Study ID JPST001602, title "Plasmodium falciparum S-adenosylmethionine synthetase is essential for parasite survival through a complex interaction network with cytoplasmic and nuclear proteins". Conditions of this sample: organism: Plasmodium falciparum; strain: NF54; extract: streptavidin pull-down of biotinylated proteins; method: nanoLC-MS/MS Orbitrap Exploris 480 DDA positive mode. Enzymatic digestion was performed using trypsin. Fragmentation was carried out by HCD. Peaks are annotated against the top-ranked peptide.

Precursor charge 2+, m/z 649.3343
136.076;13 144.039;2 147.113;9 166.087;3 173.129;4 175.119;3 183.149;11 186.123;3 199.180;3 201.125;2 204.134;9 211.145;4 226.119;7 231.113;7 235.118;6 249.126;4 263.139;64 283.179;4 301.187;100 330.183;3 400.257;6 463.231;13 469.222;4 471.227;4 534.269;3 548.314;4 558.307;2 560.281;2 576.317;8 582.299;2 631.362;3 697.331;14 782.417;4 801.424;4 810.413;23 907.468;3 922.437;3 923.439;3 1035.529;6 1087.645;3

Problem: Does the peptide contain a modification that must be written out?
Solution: Modifications to report: none.

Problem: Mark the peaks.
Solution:
- 166.087: y1+ +F
- 263.139: y2+ +P
- 469.222: b4+
- 582.299: b5+ +L
- 697.331: b6+ +D
- 810.413: b7+ +I
- 907.468: b8+ +P
- 1035.529: b9+ +Q
- 471.227: y4-NH3+
- 782.417: a7+
- 463.231: PHLD internal
- 576.317: PHLDI internal
- 136.076: imm Y

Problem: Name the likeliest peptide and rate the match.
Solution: YAPHLDIPQPF
Probability correct: 0.99

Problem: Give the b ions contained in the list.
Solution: b4, b5, b6, b7, b8 and b9.

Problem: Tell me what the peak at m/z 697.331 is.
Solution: m/z 697.331 is assigned as b6+, that is, the first 6 residues (YAPHLD), charge 1+.

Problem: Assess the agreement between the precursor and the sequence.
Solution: Calculated m/z 649.3324 implies an error of +2.9 ppm.

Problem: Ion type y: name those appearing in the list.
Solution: y1 and y2.